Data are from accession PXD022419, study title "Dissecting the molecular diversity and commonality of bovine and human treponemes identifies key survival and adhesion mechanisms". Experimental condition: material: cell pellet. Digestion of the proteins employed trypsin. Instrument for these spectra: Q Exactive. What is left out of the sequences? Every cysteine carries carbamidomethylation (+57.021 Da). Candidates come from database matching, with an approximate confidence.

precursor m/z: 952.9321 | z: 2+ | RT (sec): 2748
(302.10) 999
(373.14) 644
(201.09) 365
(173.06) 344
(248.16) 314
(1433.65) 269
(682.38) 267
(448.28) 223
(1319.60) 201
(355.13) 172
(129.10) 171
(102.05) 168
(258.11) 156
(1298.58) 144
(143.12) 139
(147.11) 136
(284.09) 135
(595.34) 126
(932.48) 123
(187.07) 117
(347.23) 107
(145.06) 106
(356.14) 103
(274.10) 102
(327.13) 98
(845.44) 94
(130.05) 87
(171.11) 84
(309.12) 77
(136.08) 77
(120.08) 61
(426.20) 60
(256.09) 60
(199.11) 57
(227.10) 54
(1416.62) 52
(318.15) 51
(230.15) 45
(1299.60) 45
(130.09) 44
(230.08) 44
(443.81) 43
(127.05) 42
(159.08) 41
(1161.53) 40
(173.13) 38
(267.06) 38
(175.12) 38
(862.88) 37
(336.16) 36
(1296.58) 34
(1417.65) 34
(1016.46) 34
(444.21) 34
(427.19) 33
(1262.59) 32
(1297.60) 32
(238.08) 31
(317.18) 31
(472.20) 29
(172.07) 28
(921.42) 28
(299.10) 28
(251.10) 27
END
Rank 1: DGEAVNGTNDSYSFTVTK - 99%
Modifications: none
Calculated monoisotopic mass: 1903.8436 Da
Precursor error: +3.2 ppm
Share of listed intensity explained: 80%
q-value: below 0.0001
Neutral mass: 1903.850 Da
Order not fixed by the main ion series: D1-G2, N9-D10
Peak labels:
302.10	b3
373.14	b4
201.09	int. EA
173.06	b2
248.16	y2
1433.65	y13
682.38	y6
448.28	y4
1319.60	y12
355.13	b4-H2O
129.10	y1-H2O
258.11	int. GEA
143.12	int. AV-CO
147.11	y1
284.09	b3-H2O
595.34	y5
932.48	y8
187.07	int. GE
347.23	y3
145.06	a2
274.10	a3
845.44	y7
171.11	int. AV
136.08	Imm-Y
120.08	Imm-F
1416.62	y13-NH3
318.15	int. SFT-H2O
230.15	y2-H2O
130.09	y1-NH3
230.08	int. ND
159.08	int. GT
1161.53	y10
336.16	int. SFT
444.21	a5
1262.59	y11
472.20	b5
172.07	int. NG
251.10	int. SY